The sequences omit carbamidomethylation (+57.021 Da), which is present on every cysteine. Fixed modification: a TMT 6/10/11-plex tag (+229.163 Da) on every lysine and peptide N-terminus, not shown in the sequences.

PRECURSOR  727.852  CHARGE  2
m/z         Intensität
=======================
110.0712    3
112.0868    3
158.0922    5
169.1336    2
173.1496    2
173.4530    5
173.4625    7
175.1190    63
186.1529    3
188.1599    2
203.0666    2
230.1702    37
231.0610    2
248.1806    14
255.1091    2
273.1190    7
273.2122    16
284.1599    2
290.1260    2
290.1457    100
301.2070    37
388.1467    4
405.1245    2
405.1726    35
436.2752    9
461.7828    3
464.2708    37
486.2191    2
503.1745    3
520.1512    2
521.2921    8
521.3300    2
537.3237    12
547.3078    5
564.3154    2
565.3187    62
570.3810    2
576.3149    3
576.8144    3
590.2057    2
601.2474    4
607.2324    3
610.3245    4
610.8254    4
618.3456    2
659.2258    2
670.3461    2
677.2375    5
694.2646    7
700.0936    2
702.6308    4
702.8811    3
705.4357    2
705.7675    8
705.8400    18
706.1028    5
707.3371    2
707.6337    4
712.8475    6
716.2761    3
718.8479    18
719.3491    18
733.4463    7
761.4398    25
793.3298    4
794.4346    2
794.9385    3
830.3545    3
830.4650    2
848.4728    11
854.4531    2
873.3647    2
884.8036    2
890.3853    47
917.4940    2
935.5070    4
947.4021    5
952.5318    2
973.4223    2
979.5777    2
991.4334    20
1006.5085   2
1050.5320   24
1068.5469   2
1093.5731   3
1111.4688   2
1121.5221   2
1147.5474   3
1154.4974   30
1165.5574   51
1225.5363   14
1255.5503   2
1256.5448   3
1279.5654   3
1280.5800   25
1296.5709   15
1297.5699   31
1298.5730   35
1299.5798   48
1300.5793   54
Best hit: AYTPVSSDDDR, 99%
Elemental formula: C58[13C]4H96N15[15N]O24
Monoisotopic mass: 1453.6888 Da
Explained intensity: 67%
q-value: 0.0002
Protein: NADH-cytochrome b5 reductase 2 (CYB5R2, Q6BCY4)
Organism: Homo sapiens
Annotated peaks: y1 175.1190 | y2 290.1457 | y3 405.1726 | y5 607.2324 | y6 694.2646 | y7 793.3298 | y8 890.3853 | y9 991.4334 | y10 1154.4974 | b1 301.2070 | b2 464.2708 | b3 565.3187 | b5 761.4398 | b6 848.4728 | b7 935.5070 | b8 1050.5320 | b9 1165.5574 | b10 1280.5800 | y1-NH3 158.0922 | y2-NH3 273.1190 | y3-NH3 388.1467 | y4-NH3 503.1745 | y5-NH3 590.2057 | y6-NH3 677.2375 | y8-NH3 873.3647 | y9-H2O 973.4223 | b3-H2O 547.3078 | b6-H2O 830.4650 | b7-H2O 917.4940 | b9-H2O 1147.5474 | a1 273.2122 | a2 436.2752 | a3 537.3237 | a5 733.4463 | parent-H2O++ 718.8479 | internal SD 203.0666 | internal DD 231.0610 | internal PVS 284.1599 | internal SSDD 405.1245 | internal PVSSD 486.2191 | internal PVSSDD 601.2474 | R-NH3 immonium 112.0868 | whole tag 230.1702 | parent-H2O++ isotope 719.3491

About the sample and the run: The biological material was derived from Homo sapiens. Proteins were subjected to digestion with trypsin. The measurements used Orbitrap Fusion as the mass spectrometer and HCD for fragmentation.